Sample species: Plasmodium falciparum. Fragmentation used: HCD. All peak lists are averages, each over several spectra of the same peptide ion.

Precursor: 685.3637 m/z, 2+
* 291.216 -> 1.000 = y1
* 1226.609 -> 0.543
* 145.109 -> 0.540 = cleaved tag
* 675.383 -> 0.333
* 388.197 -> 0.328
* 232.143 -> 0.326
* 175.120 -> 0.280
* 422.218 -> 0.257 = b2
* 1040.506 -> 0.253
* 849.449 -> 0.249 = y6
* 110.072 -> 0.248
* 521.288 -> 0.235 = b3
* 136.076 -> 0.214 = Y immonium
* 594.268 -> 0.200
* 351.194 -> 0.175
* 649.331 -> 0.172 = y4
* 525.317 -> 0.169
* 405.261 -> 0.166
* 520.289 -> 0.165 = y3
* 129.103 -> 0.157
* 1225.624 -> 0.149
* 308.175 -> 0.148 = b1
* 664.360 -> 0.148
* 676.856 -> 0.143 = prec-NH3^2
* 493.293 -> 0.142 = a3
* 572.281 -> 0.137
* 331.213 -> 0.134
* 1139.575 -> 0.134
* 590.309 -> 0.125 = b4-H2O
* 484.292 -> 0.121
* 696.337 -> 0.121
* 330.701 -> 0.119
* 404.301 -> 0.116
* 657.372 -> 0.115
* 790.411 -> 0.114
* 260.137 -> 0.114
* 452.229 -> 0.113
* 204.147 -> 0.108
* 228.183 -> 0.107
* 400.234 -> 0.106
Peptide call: (+144.10)-YNVSIENDK(+144.10)
Certainty: 0.99
Formula: C54[13C]6H96N14[15N]2O20
Calculated mass: 1368.7129 Da